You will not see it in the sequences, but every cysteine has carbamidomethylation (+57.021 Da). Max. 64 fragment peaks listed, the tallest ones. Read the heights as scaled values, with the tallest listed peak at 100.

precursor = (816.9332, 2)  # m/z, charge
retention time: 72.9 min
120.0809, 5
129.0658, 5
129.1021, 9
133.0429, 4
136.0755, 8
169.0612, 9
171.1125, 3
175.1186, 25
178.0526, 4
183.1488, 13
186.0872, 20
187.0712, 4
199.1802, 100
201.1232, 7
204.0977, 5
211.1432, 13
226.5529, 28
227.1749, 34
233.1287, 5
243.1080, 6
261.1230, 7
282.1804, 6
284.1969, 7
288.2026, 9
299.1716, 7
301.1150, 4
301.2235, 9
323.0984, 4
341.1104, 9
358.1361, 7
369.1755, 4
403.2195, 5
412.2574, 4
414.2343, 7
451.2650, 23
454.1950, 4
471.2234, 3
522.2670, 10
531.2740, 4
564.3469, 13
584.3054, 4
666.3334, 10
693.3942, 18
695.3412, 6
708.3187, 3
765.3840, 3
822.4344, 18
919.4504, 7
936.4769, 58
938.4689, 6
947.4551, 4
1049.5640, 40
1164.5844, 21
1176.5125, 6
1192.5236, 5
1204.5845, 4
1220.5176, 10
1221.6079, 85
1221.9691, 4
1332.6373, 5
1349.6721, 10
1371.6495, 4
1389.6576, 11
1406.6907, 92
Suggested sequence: LIGQGDINEEIYLR
Conf.: 0.99
Modified residues: none; Mass error: -0.0 ppm; Intensity explained: 74%; Backbone bonds with an ion: 12 of 13; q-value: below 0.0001; Source protein: ABC-type dipeptide/oligopeptide/nickel transport system, permease component (Ferpe_1460, H9UDD6); Protein's organism: Fervidobacterium pennivorans; Termini: one end was not made by the enzyme
Assignments: {"136.0755": "immonium Y", "171.1125": "internal-IG", "175.1186": "y1+", "186.0872": "internal-GQ", "199.1802": "a2+", "227.1749": "b2+", "243.1080": "internal-GQG", "284.1969": "b3+", "288.2026": "y2+", "299.1716": "internal-IGQ", "301.1150": "internal-QGD", "358.1361": "internal-GQGD", "412.2574": "b4+", "451.2650": "y3+", "564.3469": "y4+", "584.3054": "b6+", "666.3334": "y11-H2O++", "693.3942": "y5+", "695.3412": "y12-NH3++", "822.4344": "y6+", "919.4504": "y7-NH3+", "936.4769": "y7+", "1049.5640": "y8+", "1164.5844": "y9+", "1204.5845": "y10-NH3+", "1221.6079": "y10+", "1332.6373": "y11-NH3+", "1349.6721": "y11+", "1389.6576": "y12-NH3+", "1406.6907": "y12+"}

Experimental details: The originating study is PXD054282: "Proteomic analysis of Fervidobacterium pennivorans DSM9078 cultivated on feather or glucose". Organism: Fervidobacterium pennivorans DSM 9078. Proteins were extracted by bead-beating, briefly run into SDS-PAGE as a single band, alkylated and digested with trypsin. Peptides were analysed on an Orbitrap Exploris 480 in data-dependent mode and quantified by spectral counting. Recorded for this sample: strain: DSM 9078; genome: CP003260. Peptides were generated by digestion with trypsin. The spectra were recorded on Orbitrap Exploris 480.